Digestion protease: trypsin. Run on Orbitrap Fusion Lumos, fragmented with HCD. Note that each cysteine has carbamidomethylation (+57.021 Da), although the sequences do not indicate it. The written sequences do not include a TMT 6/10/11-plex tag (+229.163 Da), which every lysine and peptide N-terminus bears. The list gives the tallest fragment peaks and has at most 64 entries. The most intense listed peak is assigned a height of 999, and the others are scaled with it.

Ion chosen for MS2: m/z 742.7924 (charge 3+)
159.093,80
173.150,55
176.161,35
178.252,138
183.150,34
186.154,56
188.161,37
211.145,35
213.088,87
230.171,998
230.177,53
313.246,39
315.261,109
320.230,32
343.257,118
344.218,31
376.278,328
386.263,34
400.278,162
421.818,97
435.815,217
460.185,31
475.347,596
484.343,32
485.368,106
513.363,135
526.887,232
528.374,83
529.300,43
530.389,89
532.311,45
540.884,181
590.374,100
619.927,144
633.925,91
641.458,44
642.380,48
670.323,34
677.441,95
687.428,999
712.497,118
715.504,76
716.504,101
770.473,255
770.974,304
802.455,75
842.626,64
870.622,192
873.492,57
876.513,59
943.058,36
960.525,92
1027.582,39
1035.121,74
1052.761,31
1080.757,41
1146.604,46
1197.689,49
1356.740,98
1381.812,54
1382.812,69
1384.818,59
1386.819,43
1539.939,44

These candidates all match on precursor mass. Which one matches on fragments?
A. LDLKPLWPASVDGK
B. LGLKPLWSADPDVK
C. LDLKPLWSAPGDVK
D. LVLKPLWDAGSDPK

Answer: B
Matched b and y ion counts: 2 for A, 23 for B, 5 for C and 2 for D.

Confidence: 0.99
What each peak is: 159.093 -> immonium W, 183.150 -> int PL-CO, 211.145 -> int PL, 213.088 -> int DP, 230.171 -> whole tag, 315.261 -> a1, 343.257 -> b1, 344.218 -> y4²⁺, 376.278 -> y1, 400.278 -> b2, 435.815 -> b4²⁺, 460.185 -> int WSAD, 475.347 -> y2, 484.343 -> b5²⁺, 485.368 -> a3, 513.363 -> b3, 528.374 -> int GLK, 540.884 -> b6²⁺, 590.374 -> y3, 633.925 -> b7²⁺, 670.323 -> int PLWSAD, 677.441 -> b8²⁺, 687.428 -> y4, 770.473 -> b10²⁺, 770.974 -> b10²⁺+i, 802.455 -> y5, 842.626 -> a4, 870.622 -> b4, 873.492 -> y6, 876.513 -> b12²⁺, 960.525 -> y7, 1052.761 -> a6, 1080.757 -> b6, 1146.604 -> y8, 1356.740 -> y10, 1539.939 -> b10